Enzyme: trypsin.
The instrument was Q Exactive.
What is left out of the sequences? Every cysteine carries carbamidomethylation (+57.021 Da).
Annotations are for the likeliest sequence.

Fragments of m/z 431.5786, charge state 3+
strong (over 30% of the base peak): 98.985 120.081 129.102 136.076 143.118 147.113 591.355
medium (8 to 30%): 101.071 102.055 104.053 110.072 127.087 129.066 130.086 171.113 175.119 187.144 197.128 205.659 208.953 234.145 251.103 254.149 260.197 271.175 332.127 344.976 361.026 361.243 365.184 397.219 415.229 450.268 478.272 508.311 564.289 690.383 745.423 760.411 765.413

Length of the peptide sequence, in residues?
It has 11 residues.

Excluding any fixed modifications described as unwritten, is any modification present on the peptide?
The answer is no.

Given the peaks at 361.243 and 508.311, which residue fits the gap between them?
The observed gap, 147.068, agrees with the residue mass of phenylalanine (F), 147.068.

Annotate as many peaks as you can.
147.113 y1; 260.197 y2; 361.243 y3; 508.311 y4; 765.413 y6; 415.229 b4; 129.102 y1-H2O; 130.086 y1-NH3; 397.219 b4-H2O; 101.071 immonium Q; 102.055 immonium E; 120.081 immonium F

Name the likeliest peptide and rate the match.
{"KANTLEQFTLK": "very high"}

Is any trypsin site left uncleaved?
1 found, after K1.